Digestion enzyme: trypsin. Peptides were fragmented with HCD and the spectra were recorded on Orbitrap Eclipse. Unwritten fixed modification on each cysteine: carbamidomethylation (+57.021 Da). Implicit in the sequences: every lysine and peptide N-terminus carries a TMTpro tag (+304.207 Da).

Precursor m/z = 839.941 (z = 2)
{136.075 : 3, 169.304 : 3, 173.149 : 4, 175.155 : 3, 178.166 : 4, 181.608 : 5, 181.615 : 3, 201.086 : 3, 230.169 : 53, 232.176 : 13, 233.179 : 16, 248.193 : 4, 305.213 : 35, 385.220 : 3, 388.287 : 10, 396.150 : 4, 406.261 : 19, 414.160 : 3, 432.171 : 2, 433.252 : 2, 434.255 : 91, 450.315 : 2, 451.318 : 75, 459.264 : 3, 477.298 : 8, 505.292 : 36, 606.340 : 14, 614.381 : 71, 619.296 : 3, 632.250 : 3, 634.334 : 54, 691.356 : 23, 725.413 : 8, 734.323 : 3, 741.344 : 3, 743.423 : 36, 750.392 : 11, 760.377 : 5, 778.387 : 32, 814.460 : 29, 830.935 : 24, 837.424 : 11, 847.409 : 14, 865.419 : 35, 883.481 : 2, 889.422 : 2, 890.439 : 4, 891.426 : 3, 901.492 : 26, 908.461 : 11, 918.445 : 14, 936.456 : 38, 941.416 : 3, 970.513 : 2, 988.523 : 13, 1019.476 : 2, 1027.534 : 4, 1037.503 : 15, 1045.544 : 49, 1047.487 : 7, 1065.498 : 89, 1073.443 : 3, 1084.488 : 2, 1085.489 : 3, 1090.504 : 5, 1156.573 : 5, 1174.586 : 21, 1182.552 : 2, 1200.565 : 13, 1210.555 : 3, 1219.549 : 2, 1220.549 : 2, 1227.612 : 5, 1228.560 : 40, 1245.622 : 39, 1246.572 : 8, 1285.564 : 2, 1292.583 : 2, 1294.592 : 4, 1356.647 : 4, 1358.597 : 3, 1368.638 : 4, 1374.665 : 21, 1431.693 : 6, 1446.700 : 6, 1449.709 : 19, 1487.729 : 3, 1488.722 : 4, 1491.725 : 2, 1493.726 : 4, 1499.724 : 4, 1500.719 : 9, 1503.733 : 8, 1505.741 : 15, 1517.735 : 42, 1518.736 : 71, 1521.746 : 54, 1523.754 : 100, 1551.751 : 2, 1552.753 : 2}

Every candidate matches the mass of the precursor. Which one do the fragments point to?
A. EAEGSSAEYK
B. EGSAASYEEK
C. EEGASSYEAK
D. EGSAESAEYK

A; EAEGSSAEYK.

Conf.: 99%
Peak labels: 434.255 = b1, 1065.498 = b8, 451.318 = y1, 614.381 = y2, 634.334 = b3, 1045.544 = y7, 1228.560 = b9, 1245.622 = y9, 936.456 = b7, 743.423 = y3, 505.292 = b2, 305.213 = whole tag, 865.419 = b6, 778.387 = b5, 814.460 = y4, 901.492 = y5, 830.935 = p-H2O^2, 691.356 = b4, 1174.586 = y8, 406.261 = a1, 1037.503 = a8, 847.409 = b6-H2O, 918.445 = b7-H2O, 606.340 = a3, 988.523 = y6, 1200.565 = a9, 908.461 = a7, 750.392 = a5, 837.424 = a6, 477.298 = a2, 725.413 = y3-H2O, 1047.487 = b8-H2O, 1156.573 = y8-H2O, 1227.612 = y9-H2O, 760.377 = b5-H2O, 1027.534 = y7-H2O, 1210.555 = b9-H2O, 201.086 = internal AE, 136.075 = Y immonium, 883.481 = y5-H2O, 970.513 = y6-H2O